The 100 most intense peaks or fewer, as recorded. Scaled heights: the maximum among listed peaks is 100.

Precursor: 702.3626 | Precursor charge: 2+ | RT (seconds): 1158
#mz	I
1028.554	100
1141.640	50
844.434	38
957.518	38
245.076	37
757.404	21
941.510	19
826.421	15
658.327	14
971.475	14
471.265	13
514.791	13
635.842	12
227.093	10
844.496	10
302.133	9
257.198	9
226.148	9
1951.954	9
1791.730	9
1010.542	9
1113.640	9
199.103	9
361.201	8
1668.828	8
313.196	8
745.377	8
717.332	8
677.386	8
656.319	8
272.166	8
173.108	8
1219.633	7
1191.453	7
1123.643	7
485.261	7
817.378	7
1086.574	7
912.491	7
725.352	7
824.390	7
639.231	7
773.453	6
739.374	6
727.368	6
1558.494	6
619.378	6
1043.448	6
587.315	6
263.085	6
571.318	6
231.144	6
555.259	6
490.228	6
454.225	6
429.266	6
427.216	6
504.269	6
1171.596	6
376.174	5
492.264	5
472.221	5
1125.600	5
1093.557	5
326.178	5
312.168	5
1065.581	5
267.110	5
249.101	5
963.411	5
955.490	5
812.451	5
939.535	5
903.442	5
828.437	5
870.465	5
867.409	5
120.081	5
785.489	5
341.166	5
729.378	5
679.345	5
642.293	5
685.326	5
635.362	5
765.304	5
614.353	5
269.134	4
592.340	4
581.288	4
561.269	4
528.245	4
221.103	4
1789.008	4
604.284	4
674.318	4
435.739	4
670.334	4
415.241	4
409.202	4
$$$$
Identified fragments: {"263.085": "y2 +ED", "376.174": "y3 +L", "1219.633": "y12", "674.318": "b7", "745.377": "b8 +A", "844.434": "b9 +V", "957.518": "b10 +L", "1028.554": "b11 +A", "1141.640": "b12 +L", "571.318": "b12²⁺", "635.842": "b13²⁺ +E", "245.076": "y2-H2O", "555.259": "b6-H2O", "656.319": "b7-H2O", "826.421": "b9-H2O", "1010.542": "b11-H2O", "1123.643": "b12-H2O", "1113.640": "a12"}
Match: SPPGPHTAVLALED
Probability: 0.99
Modified residues: none
Elemental formula: C62H98N16O21
Monoisotopic mass: 1402.7092 Da
Precursor mass error: +1.0 ppm
Bonds covered: 8 of 13
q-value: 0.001
Protein match: Low-density lipoprotein receptor-related protein 10 (LRP10, Q7Z4F1)
Residues: 674-687
Organism: Homo sapiens
Residues whose order the peaks leave open: S1-P2, P3-T7

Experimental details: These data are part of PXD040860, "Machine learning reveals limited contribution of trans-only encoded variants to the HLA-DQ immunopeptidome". Sample from Homo sapiens. Protease: none. Analysis was carried out on TripleTOF 5600.